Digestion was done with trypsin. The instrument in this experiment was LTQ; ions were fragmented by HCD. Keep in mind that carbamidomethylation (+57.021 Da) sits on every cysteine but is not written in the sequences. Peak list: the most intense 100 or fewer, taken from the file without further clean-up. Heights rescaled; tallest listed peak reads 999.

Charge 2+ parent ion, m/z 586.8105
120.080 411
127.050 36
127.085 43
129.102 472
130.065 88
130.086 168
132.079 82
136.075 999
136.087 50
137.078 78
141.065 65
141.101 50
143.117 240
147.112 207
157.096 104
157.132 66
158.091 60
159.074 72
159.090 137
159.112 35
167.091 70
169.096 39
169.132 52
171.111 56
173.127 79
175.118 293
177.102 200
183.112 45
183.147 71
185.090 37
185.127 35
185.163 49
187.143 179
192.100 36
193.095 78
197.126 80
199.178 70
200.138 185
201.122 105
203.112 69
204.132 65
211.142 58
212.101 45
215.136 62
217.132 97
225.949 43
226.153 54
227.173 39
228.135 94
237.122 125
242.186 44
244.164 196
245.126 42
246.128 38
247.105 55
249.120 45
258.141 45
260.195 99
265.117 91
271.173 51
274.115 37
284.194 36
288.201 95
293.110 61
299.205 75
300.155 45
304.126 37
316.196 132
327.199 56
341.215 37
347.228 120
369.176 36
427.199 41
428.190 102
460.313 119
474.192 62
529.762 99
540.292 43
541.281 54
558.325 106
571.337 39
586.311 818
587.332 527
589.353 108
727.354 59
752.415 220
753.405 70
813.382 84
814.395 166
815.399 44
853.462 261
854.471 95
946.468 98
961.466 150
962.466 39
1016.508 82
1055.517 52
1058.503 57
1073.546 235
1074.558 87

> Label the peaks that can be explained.
147.112 = y1 | 260.195 = y2 | 347.228 = y3 | 460.313 = y4 | 589.353 = y5 | 752.415 = y6 | 853.462 = y7 | 1073.546 = y9 | 157.096 = b2 | 130.086 = y1-NH3 | 242.186 = y2-H2O | 571.337 = y5-H2O | 129.102 = a2 | 136.075 = imm. Y | 137.078 = imm. Y 13C | 854.471 = y7 13C | 1074.558 = y9 13C

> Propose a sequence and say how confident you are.
VGYTYELSLK, probability 0.99